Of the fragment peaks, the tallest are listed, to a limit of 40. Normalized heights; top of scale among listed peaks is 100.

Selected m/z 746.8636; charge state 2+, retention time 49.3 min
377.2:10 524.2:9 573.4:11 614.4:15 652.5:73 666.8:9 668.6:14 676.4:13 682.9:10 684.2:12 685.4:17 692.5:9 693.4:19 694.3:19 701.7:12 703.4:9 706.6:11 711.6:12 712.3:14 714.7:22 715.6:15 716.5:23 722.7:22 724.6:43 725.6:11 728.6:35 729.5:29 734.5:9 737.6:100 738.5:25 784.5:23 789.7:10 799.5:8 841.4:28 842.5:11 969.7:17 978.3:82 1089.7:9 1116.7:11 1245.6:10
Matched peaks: 784.5 -> y6, 969.7 -> y7 +K[Carbamidomethyl], 1116.7 -> y8 +F, 666.8 -> y10²⁺ +SE, 377.2 -> b3 +C[Carbamidomethyl]SE, 524.2 -> b4 +F, 692.5 -> b5-NH3, 1245.6 -> b9 or y9, 737.6 -> p-H2O²⁺
Proposed peptide: C[Carbamidomethyl]SEFK[Carbamidomethyl]PYYLTK
Estimated probability: 40%
Lower-ranked matches: C[Carbamidomethyl]SEFKPYYLTK[Carbamidomethyl], 15%; other, 45%

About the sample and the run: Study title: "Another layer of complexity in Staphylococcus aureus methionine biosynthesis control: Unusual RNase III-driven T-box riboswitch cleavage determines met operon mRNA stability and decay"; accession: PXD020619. Species: Staphylococcus aureus subsp. aureus str. Newman. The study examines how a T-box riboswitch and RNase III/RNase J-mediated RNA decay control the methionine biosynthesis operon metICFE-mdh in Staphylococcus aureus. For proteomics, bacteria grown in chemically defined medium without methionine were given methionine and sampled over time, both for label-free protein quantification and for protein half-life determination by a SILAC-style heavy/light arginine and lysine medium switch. The sample: strain: Newman; material: cells; medium: chemically defined medium without methionine; treatment: methionine addition after methionine deprivation; dose: 10 mM methionine; time: 60 min after methionine addition; method: Orbitrap Elite, label-free. Protein cleavage by trypsin. Fragmentation: CID. Fragment masses are of low resolution, good to about 0.5 m/z.